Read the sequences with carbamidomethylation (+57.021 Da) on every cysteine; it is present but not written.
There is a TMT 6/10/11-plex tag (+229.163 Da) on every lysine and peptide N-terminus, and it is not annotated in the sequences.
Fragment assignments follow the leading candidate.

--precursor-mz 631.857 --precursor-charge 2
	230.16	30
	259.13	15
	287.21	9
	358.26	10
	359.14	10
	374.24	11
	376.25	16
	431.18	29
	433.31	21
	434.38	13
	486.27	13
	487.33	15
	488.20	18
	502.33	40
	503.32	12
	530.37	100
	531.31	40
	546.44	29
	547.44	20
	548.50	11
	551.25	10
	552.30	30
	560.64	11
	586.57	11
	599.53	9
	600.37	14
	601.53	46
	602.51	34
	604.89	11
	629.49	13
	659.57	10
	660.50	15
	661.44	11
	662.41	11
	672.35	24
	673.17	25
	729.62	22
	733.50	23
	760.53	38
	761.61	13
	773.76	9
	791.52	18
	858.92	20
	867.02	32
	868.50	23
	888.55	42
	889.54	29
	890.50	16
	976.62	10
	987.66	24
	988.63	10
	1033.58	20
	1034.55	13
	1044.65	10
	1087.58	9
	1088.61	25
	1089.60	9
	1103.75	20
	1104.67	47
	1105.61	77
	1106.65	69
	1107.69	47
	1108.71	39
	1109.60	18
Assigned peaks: 287.21 b1, 358.26 y3-NH3 or y6-H2O^2, 374.24 b2, 431.18 b3, 502.33 a4, 503.32 y4, 530.37 b4, 531.31 b4 13C, 629.49 b5, 733.50 y6, 760.53 b6, 761.61 b6 13C, 888.55 b7, 889.54 y8, 890.50 y8 13C, 976.62 y9, 987.66 b8, 988.63 b8 13C, 1088.61 b9, 1089.60 b9 13C
Sequence: GSGVVMQVTR - 0.99
PTMs: only the fixed ones
Calculated monoisotopic mass: 1261.7015 Da
Share of listed intensity explained: 34%
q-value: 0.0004
Protein match: Uncharacterized protein (PCAL00307_LOCUS11540, A0A7S3ZW96)
Protein's organism: Pelagomonas calceolata
Residues the ladder does not order: none

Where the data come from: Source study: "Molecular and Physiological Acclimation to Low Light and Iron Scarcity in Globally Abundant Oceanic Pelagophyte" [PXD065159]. Organism(s): Pelagomonas calceolata. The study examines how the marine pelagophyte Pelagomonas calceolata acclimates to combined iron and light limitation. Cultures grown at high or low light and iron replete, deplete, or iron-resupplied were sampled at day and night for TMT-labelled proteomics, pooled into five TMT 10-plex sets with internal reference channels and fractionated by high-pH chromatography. The sample: strain: CCMP1756; material: cells; medium: Aquil synthetic seawater; mixed conditions: iron replete, deplete and resupply at high and low light, day and night, plus pooled reference; fraction: 9. Digestion of the proteins employed trypsin. Spectra from LTQ Orbitrap Velos, fragmentation method CID. Fragments were measured at unit resolution, so match them within 0.5 m/z.